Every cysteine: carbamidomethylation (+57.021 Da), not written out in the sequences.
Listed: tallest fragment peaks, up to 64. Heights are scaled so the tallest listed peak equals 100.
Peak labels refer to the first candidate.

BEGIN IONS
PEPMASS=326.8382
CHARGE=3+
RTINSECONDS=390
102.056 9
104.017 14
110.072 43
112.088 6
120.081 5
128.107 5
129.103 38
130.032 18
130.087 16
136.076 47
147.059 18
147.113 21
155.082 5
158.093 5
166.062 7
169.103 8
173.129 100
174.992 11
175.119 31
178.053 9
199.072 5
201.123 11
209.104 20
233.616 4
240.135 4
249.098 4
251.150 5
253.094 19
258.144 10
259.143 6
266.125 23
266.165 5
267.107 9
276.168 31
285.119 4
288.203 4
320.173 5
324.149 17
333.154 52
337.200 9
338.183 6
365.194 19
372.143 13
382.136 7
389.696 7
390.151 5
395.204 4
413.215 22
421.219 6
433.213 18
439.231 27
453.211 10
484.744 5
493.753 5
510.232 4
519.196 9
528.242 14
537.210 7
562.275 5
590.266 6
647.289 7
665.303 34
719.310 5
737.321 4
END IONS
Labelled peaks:
ion	m/z
a(2)	173.129
y(5)^2	333.154
imm(H)	110.072
y(1)-H2O	129.103
y(5)	665.303
y(3)	413.215
y(1)	147.113
internal HD	253.094
y(7)^2	433.213
y(5)-H2O^2	324.149
y(1)-NH3	130.087
y(4)	528.242
b(2)	201.123
internal SIHD	453.211
y(2)-H2O	258.144
internal HE	267.107
imm(E)	102.056
internal HDHE	519.196
y(6)^2	389.696
y(5)-H2O	647.289
internal DHE	382.136
internal SIH	338.183
internal HDH	390.151
internal IH	251.150
internal SIH-H2O	320.173
y(3)-H2O	395.204
y(4)-H2O	510.232
internal HE-H2O	249.098
Best candidate: ISIHDHEK (0.99)
Formula: C42H67N13O14
Backbone bonds with an ion: 6 of 7
Protein match: Golgi-associated RAB2 interactor protein 3 (GARIN3, Q8TC56)
Organism: Homo sapiens
Neutral mass: 977.493 Da
Stretches of unproven order: H6-E7

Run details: Taxonomy: Homo sapiens. Conditions of this sample: material: ejaculated spermatozoa. The protease used was trypsin. Fragmentation used: HCD.